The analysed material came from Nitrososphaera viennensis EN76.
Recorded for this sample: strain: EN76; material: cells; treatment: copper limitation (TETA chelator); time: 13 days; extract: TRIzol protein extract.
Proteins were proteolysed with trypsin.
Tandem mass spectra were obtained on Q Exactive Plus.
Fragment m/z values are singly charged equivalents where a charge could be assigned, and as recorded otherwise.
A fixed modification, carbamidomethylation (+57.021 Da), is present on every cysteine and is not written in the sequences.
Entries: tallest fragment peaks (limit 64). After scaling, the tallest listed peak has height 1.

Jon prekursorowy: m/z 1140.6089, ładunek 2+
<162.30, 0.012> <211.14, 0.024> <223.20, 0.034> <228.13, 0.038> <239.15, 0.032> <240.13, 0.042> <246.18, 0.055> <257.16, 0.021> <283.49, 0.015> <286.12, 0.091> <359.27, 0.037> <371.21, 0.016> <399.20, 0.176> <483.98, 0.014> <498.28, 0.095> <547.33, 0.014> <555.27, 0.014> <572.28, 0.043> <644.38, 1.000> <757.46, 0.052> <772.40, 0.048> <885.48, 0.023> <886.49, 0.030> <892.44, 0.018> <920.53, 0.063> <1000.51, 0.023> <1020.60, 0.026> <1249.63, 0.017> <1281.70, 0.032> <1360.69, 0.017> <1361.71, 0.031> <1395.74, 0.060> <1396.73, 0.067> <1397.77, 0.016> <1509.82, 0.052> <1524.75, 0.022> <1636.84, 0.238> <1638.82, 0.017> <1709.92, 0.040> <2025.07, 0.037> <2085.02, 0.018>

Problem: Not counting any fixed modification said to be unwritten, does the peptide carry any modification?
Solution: Negative.

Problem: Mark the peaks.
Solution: 211.14 -> IP internal, 239.15 -> b2-H2O, 240.13 -> b2-NH3, 246.18 -> y2, 257.16 -> b2, 286.12 -> PGM internal, 359.27 -> y3, 399.20 -> IPGM internal, 498.28 -> PGMLV internal, 547.33 -> y5, 555.27 -> b4-NH3, 572.28 -> b4, 644.38 -> y6, 757.46 -> y7, 772.40 -> b6, 885.48 -> b7, 920.53 -> y8, 1000.51 -> b8, 1360.69 -> b11, 1395.74 -> y12, 1636.84 -> b13

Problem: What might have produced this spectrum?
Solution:
* KQWESLIDNFVYIPGMLVK 99%

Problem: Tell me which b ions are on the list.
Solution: b2, b4, b6, b7, b8, b11 and b13.

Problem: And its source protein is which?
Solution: Glucose/ribitol dehydrogenase family protein (sdr-1, A0A060HH82), residues 461 to 479.

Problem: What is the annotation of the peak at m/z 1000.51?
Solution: m/z 1000.51 is due to b8, that is, the first 8 residues (KQWESLID), charge 1+.

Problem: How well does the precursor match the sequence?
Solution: We calculate m/z 1140.6085, so the error is +0.4 ppm.